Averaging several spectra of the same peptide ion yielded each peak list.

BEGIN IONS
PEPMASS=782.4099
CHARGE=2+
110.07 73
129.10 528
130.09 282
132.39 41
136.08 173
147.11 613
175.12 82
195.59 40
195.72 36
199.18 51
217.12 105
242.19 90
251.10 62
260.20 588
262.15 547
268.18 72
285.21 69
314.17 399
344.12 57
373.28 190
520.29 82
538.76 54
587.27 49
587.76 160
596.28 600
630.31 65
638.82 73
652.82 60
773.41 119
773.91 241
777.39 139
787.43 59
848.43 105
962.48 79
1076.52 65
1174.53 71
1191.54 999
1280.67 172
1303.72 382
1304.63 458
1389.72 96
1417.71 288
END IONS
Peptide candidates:
  YSLRQEANNDILK (confident, 99%)
Modified residues: none
Elemental formula: C67H110N20O23
Protein: UPF0325 protein YaeH (yaeH, P62768)
Location: 19-31
Organism: Escherichia coli
Peak annotations: y1 (147.11), y2 (260.20), y3 (373.28), y7 (787.43), b2 (251.10), b4 (520.29), b6 (777.39), b7 (848.43), b8 (962.48), b9 (1076.52), b9++ (538.76), b10 (1191.54), b10++ (596.28), b11 (1304.63), b11++ (652.82), b12 (1417.71), y1-H2O (129.10), y1-NH3 (130.09), y2-H2O (242.19), b10-NH3 (1174.53), b10-H2O++ (587.27), b10-NH3++ (587.76), a12 (1389.72), p-H2O++ (773.41), p-NH3++ (773.91), internal NND (344.12), imm(Y) (136.08)

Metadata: Organism: Escherichia coli. MS2 fragmentation method: HCD.